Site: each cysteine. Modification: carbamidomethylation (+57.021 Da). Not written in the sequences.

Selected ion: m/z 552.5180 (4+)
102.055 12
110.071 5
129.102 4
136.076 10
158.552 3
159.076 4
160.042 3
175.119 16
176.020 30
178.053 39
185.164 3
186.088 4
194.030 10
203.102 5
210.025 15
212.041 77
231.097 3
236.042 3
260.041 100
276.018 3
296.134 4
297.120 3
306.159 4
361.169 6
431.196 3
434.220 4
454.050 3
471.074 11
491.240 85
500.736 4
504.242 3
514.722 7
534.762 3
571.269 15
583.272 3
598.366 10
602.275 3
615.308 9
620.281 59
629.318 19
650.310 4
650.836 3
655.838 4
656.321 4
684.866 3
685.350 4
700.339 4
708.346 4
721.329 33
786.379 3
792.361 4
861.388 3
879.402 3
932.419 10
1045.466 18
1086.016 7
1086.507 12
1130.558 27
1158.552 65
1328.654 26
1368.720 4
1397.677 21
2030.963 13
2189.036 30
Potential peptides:
  TGHTDKAGYNLVASATEGQMR: 99%
Modifications: none
Precursor mass error: -0.4 ppm
Share of listed intensity explained: 55%
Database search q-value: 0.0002
Source protein: D-alanyl-D-alanine carboxypeptidase DacA (dacA, P0AEB4)
Residues: 243-263
Species: Escherichia coli
Precursor neutral mass: 2206.043 Da
Peaks accounted for:
| m/z | ion |
|---|---|
| 175.119 | y1 |
| 306.159 | y2 |
| 434.220 | y3 |
| 491.240 | y4 |
| 620.281 | y5 |
| 721.329 | y6 |
| 361.169 | y6++ |
| 792.361 | y7 |
| 879.402 | y8 |
| 159.076 | b2 |
| 296.134 | b3 |
| 1045.466 | b10 |
| 1158.552 | b11 |
| 629.318 | b12++ |
| 1328.654 | b13 |
| 708.346 | b14++ |
| 602.275 | y5-H2O |
| 861.388 | y8-H2O |
| 431.196 | y8-H2O++ |
| 932.419 | y9-H2O |
| 2030.963 | y19-H2O |
| 514.722 | b10-NH3++ |
| 571.269 | b11-NH3++ |
| 655.838 | b13-H2O++ |
| 656.321 | b13-NH3++ |
| 1397.677 | b14-H2O |
| 1130.558 | a11 |
| 186.088 | internal GQ |
| 203.102 | internal TE-CO |
| 231.097 | internal TE |
| 102.055 | imm E |
| 110.071 | imm H |
| 136.076 | imm Y |

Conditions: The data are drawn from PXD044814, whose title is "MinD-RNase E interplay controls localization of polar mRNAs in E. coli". Taxonomy: Escherichia coli. The sample: strain: chi1488 (minicell-producing); material: minicells (cell poles); extract: anti-GFP pull-down of MS2-GFP-bound RNA, on-bead tryptic digest. Digested with trypsin. What were the spectra measured on? Q Exactive Plus. Fragment peaks have been charge-reduced to 1+ wherever their charge could be determined.